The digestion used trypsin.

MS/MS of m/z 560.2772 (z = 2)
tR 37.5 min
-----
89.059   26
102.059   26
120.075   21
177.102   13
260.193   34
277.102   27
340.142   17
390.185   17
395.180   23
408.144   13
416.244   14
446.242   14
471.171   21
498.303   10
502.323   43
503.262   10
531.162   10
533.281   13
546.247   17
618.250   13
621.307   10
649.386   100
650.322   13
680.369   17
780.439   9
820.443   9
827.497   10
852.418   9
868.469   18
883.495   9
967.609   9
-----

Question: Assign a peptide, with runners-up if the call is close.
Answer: [Gln->pyro-Glu]-QDLMFEILK
Confidence in the match: fairly high
Other candidates: none close

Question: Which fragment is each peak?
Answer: 260.193 y2+, 340.142 b3+, 502.323 y4+, 618.250 b5+, 649.386 y5+, 780.439 y6+

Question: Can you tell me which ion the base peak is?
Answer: Ion: y5+. m/z: 649.386. Corresponds to the last 5 residues (FEILK), charge 1+.

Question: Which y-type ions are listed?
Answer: y2, y4, y5 and y6.

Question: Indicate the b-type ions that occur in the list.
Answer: b3 and b5.